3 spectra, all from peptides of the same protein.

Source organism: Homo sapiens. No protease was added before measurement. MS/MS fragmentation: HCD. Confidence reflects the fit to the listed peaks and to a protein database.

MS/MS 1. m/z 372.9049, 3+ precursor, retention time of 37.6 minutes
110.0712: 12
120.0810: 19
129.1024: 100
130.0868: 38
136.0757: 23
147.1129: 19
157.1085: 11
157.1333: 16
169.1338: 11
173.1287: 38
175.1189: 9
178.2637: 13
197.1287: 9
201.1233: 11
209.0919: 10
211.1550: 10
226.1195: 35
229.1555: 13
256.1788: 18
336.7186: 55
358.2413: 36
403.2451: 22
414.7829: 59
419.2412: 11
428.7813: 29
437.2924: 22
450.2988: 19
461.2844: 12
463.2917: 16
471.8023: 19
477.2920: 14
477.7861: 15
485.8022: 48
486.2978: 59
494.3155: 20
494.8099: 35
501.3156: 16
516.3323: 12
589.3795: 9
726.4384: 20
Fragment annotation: 147.1129 is y1+ +K, 256.1788 is b2+ +RV, 403.2451 is b3+ +F, 516.3323 is b4+ +L, 336.7186 is b5++ +R, 428.7813 is b7++ +AI, 485.8022 is b8++ +N, 129.1024 is y1-H2O+, 130.0868 is y1-NH3+, 120.0810 is b2-NH3++, 726.4384 is b6-NH3+, 477.2920 is b8-NH3++
Potential peptides:
* RVFLRAINK	0.99

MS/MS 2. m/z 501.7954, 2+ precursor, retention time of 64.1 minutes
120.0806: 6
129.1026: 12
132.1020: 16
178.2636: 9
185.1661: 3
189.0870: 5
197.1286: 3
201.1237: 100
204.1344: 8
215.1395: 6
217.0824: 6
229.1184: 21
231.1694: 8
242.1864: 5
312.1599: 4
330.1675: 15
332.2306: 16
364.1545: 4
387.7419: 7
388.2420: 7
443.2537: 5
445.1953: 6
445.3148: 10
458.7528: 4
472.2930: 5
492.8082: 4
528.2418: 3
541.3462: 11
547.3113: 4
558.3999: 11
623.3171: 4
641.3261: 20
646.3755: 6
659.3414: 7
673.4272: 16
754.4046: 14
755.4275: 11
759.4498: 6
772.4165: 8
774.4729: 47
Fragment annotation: 204.1344 is y2+ +GK, 332.2306 is y3+ +K, 445.3148 is y4+ +I, 558.3999 is y5+ +I, 673.4272 is y6+ +D, 774.4729 is y7+ +T, 387.7419 is y7++, 229.1184 is b2+ +DI, 330.1675 is b3+ +T, 445.1953 is b4+ +D, 129.1026 is y1-H2O+, 312.1599 is b3-H2O+, 201.1237 is a2+, 189.0870 is int. TD-CO, 197.1286 is int. IT-H2O, 215.1395 is int. IT, 217.0824 is int. TD, 242.1864 is int. IK, 443.2537 is int. ITDI, 388.2420 is y7++ iso1
Potential peptides:
* DITDIIKGK	0.99

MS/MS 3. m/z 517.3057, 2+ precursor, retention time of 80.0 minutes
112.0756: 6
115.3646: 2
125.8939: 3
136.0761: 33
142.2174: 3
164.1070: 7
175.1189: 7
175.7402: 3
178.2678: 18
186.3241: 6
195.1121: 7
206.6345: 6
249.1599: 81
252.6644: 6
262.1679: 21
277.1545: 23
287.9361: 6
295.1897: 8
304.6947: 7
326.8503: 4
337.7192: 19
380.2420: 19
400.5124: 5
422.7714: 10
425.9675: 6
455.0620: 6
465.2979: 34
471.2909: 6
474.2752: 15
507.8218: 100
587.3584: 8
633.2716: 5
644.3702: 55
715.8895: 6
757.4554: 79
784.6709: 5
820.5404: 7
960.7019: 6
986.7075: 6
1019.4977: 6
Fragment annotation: 175.1189 is y1+ +R, 587.3584 is y5+, 644.3702 is y6+ +G, 757.4554 is y7+ +I, 277.1545 is b2+ +YI, 249.1599 is a2+, 136.0761 is Imm-Y
Potential peptides:
* YIIGLIADR	0.99

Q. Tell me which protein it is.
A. Dedicator of cytokinesis protein 2 (DOCK2, Q92608).